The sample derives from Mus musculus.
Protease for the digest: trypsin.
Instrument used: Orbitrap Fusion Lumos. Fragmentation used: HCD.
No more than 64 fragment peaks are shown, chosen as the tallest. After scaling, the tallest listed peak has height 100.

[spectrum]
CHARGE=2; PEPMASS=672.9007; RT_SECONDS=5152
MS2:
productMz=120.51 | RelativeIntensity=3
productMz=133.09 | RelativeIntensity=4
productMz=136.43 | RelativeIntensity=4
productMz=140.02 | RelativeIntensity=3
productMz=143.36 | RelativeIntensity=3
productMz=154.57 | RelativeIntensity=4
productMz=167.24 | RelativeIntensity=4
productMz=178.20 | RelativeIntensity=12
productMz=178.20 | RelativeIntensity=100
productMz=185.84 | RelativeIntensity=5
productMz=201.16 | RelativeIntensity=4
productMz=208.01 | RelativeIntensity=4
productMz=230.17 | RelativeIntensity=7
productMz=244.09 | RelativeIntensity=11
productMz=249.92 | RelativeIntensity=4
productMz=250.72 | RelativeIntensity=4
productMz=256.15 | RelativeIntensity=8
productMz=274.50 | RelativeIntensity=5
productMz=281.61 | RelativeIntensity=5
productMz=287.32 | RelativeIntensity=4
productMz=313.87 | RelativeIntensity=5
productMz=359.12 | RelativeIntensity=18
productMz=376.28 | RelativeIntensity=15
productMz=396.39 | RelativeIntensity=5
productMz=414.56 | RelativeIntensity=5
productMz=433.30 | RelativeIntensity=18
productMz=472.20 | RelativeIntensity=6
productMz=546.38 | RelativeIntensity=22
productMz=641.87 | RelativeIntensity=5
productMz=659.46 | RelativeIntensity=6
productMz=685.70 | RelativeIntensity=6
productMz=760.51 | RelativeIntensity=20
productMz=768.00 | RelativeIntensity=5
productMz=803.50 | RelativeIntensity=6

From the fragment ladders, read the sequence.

The precursor at m/z 672.9007, charge 2+, has a neutral mass of 1343.787 Da.

For the y series, read from the C-terminus and start from water plus a proton (19.018):
y1 376.28: +357.26 = K(+229.16)
y2 433.30: +57.02 = G
y3 546.38: +113.08 = L/I
y4 659.46: +113.08 = L/I
y5 760.51: +101.05 = T
From the last y ion to the intact peptide (MH+): 584.28 = unidentified residues

b-ion series, N-terminus onward, starting at 1.007 (a proton):
b2 244.09: +243.08 = possibly D + Q, or E + N, or G + W (order not shown)
b3 359.12: +115.03 = D
b4 472.20: +113.08 = L/I

The complement of y 760.51 lies 113.09 from b 472.20: L/I

Result: <gap 243.08>DLLTLLGK(tmt), incomplete where a mass is shown. Mass does not tell L from I, so L stands for either.

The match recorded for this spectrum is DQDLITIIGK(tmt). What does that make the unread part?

DQ weighs 243.086, for the gap of 243.08.
Whole peptide: calculated 1343.786 Da, measured 1343.787.

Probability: 99%
Annotation: 546.38 = y3, 760.51 = y5, 359.12 = b3, 433.30 = y2, 376.28 = y1, 244.09 = b2, 230.17 = cleaved tag, 472.20 = b4, 659.46 = y4